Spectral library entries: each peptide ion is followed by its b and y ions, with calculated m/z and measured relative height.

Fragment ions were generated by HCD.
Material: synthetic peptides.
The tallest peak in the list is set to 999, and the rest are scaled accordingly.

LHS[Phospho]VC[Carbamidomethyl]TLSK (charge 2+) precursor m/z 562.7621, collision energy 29
147.113 180 y1+
234.145 210 y2+
251.150 589 b2+
347.229 40 y3+
418.149 40 b3+
448.277 60 y4+
506.220 999 y8++
608.307 110 y5+
707.376 120 y6+
778.295 30 b6+
874.374 440 y7+
891.379 50 b7+

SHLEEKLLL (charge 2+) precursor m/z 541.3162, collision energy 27
132.102 70 y1+
225.098 999 b2+
245.186 310 y2+
338.182 310 b3+
358.270 20 y3+
362.685 30 b6++
419.227 330 b7++
467.225 100 b4+
475.769 949 b8++
486.365 40 y4+
497.800 240 y8++
596.267 130 b5+
615.408 90 y5+
724.362 230 b6+
744.450 220 y6+
837.446 340 b7+
857.534 440 y7+
950.531 80 b8+

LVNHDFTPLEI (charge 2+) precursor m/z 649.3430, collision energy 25
132.102 210 y1+
213.160 30 b2+
261.145 270 y2+
374.229 20 y3+
414.206 30 b7++
462.732 480 b8++
464.262 40 b4+
471.281 589 y4+
519.274 260 b9++
572.329 40 y5+
579.289 80 b5+
583.796 490 b10++
726.357 160 b6+
827.405 999 b7+
924.457 40 b8+
1037.542 679 b9+
1085.526 20 y9+
1166.584 290 b10+

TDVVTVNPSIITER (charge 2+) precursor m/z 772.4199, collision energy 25
175.119 30 y1+
217.082 140 b2+
304.162 10 y2+
316.150 669 b3+
405.209 80 y3+
415.219 250 b4+
465.256 20 y8++
516.266 190 b5+
518.293 110 y4+
565.314 20 y10++
614.848 50 y11++
615.335 90 b6+
631.377 20 y5+
664.383 30 y12++
718.409 40 y6+
729.378 50 b7+
815.462 899 y7+
929.505 999 y8+
1028.573 410 y9+
1129.621 809 y10+
1228.690 270 y11+
1327.758 20 y12+

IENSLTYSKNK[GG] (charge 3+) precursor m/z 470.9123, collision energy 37
243.134 759 b2+
261.156 639 y1+
357.177 300 b3+
375.199 759 y2+
444.209 370 b4+
503.294 470 y3+
590.326 999 y4+
753.389 529 y5+
854.437 509 y6+
967.521 100 y7+
1054.553 90 y8+